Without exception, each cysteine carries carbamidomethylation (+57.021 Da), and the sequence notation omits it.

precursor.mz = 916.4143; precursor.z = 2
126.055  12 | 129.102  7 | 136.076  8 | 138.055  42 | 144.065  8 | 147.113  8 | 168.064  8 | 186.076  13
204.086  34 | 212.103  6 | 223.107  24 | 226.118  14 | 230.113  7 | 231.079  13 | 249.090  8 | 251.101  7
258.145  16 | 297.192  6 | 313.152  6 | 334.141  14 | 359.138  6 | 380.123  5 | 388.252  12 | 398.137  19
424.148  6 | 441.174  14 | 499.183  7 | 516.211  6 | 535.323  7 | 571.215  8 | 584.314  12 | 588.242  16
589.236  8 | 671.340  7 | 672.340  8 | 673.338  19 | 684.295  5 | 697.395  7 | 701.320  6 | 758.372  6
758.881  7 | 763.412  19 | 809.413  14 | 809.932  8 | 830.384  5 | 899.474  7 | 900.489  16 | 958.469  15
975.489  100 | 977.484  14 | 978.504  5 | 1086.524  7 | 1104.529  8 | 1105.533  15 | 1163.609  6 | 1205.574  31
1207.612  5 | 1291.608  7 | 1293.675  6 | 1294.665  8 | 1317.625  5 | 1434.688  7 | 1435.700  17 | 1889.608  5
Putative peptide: SYM(ox)TQTEPDNNFLQK
Estimated confidence: high
Error: +2.5 ppm; Intensity explained: 46%; Backbone bonds with an ion: 10 of 14; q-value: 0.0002; Precursor neutral mass: 1830.814 Da; Residues whose order the peaks leave open: S1-Y2, P8-D9, L13-Q14
Marked peaks:
975.489: y8
1205.574: y10
223.107: a2
398.137: b3
763.412: y6
258.145: y2-NH3
588.242: PDNNF internal
958.469: y8-NH3
441.174: PDNN internal
334.141: b3-CH4SO
388.252: y3
136.076: imm Y
147.113: y1
1104.529: y9
129.102: y1-H2O
251.101: b2
1434.688: y12
535.323: y4
499.183: b4
1086.524: y9-H2O
701.320: PDNNFL internal
380.123: b3-H2O

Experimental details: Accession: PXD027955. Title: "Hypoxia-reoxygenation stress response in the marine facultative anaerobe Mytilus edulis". The sample under study is from Mytilus edulis. Sample details: material: digestive gland mitochondria; extract: phosphoprotein enrichment; treatment: hypoxia-reoxygenation (10 min anoxia, 15 min reoxygenation). Proteins were digested with trypsin. Which instrument? Q Exactive.